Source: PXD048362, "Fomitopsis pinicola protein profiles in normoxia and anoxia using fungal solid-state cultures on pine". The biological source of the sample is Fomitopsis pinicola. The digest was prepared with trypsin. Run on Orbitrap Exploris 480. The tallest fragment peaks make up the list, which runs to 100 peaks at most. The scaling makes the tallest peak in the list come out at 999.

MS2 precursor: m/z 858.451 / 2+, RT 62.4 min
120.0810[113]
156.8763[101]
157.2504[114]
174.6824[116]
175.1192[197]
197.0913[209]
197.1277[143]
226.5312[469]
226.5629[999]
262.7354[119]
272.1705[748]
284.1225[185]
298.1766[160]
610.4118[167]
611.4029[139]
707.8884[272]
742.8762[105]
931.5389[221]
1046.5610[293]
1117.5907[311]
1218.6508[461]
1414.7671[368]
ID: [Acetyl]-ATSPVTADFSSPPLKR
How sure: 0.90
PTMs: acetylation on the N-terminus; Chemical formula: C76H122N20O25; Calculated monoisotopic mass: 1714.8890 Da; Intensity explained: 52%; Bonds covered: 7 of 15; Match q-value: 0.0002; Neutral mass: 1714.887 Da; Order not shown by the fragments: A1-S3, P4-V5, F9-S11, P12-K15
Fragment matches: 120.0810 (imm(F)); 175.1192 (y1); 197.0913 (b2-18); 197.1277 (internal PV); 284.1225 (b3-18); 298.1766 (internal PVT); 610.4118 (y5); 707.8884 (y13^2); 931.5389 (y8); 1046.5610 (y9); 1117.5907 (y10); 1218.6508 (y11); 1414.7671 (y13)